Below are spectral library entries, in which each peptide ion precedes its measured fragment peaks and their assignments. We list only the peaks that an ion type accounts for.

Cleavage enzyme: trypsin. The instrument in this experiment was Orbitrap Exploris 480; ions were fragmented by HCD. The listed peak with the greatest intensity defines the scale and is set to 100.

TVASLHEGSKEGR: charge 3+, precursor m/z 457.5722
102.055 21 [E immonium] | 110.071 46 [H immonium] | 158.092 7 [y_1-17] | 173.128 100 [a_2] |
175.119 16 [y_1] | 181.097 20 [y_3^2] | 201.123 31 [b_2] | 232.141 12 [y_2] |
450.221 33 [y_8^2] | 506.763 9 [y_9^2] | 550.279 20 [y_10^2] | 576.790 14 [y_11-18^2] |
585.796 98 [y_11^2] | 633.335 20 [y_6] | 762.378 16 [y_7] | 899.432 8 [y_8]
Conf.: secure, 99%

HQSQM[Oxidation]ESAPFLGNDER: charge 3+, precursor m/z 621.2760
101.071 7 [Q immonium] | 102.055 8 [E immonium] | 110.071 9 [H immonium] | 120.081 12 [F immonium] |
175.118 25 [y_1] | 266.124 7 [b_2] | 267.116 58 [y_4^2] | 304.161 22 [y_2] |
314.629 13 [b_5^2] | 379.149 7 [b_6^2] | 413.660 17 [b_7-18^2] | 474.232 34 [y_8^2] |
481.214 13 [b_4] | 590.251 40 [y_5] | 628.249 10 [b_5] | 703.335 37 [y_6] |
826.312 12 [b_7-18] | 844.322 8 [b_7] | 850.409 28 [y_7] | 897.347 11 [b_8-18] |
915.360 29 [b_8] | 947.458 100 [y_8]
Conf.: secure, 99%